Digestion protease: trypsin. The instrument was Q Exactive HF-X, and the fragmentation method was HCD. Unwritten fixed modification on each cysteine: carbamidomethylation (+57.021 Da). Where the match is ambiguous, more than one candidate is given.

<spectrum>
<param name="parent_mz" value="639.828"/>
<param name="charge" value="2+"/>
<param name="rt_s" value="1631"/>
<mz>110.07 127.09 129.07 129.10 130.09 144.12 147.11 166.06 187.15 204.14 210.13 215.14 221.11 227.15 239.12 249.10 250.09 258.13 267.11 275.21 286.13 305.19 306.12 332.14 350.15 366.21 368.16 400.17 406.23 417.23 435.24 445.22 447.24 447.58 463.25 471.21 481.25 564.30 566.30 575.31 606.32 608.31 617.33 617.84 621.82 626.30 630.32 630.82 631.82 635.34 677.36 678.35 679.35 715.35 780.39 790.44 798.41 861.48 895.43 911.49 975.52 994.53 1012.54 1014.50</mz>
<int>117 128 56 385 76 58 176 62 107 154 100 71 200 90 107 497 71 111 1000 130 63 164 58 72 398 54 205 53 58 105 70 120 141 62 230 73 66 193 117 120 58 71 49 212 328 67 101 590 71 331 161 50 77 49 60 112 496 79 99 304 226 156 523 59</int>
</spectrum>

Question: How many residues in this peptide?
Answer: Peptide length = 12 residues.

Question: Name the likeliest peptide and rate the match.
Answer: EHTLYATGTTGK
Assignment confidence: 99%
Alternative assignments: none close

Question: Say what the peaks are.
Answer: y1 (147.11); y2 (204.14); y3 (305.19); y4 (406.23); y6 (564.30); y7 (635.34); y8 (798.41); y9 (911.49); y10 (1012.54); y11^2 (575.31); b2 (267.11); b3 (368.16); b4 (481.25); b6 (715.35); y1-H2O (129.10); y1-NH3 (130.09); y8-H2O (780.39); y9-H2O^2 (447.24); y10-H2O (994.53); y11-H2O^2 (566.30); b2-H2O (249.10); b3-H2O (350.15); b5-H2O (626.30); a2 (239.12); precursor-H2O^2 (630.82); int TL-CO (187.15); int TL (215.14); Imm-H (110.07)